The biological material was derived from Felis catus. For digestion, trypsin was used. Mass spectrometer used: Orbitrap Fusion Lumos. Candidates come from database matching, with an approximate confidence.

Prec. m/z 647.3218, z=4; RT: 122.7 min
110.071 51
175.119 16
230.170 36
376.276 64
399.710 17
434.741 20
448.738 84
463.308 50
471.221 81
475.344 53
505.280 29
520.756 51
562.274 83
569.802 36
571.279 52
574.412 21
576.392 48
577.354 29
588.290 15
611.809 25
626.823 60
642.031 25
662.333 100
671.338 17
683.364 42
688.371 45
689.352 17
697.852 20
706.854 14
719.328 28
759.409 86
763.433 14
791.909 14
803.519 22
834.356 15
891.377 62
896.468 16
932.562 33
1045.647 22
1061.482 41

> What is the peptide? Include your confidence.
  (tmt)-ALC(cam)N(deam)HDVTVTAIGIGDMFHER, 95%

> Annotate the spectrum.
| m/z | ion |
|---|---|
| 662.333 | b10-H2O^2 |
| 562.274 | b8-H2O^2 |
| 471.221 | b6^2 |
| 891.377 | y7 |
| 571.279 | b8^2 |
| 520.756 | b7^2 |
| 110.071 | H immonium |
| 1061.482 | y9 |
| 230.170 | tag ion |
| 719.328 | y5 |
| 611.809 | b9-H2O^2 |
| 697.852 | b11-H2O^2 |
| 671.338 | b10^2 |
| 689.352 | b4 |
| 175.119 | y1 |
| 588.290 | y4 |
| 834.356 | y6 |
| 791.909 | b13^2 |
| 706.854 | b11^2 |

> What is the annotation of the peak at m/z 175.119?
The m/z 175.119 peak is y1, meaning the last residue (R), charge 1+.

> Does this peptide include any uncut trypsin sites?
No missed cleavages.

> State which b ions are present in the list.
b4, b6, b7, b8, b10, b11 and b13.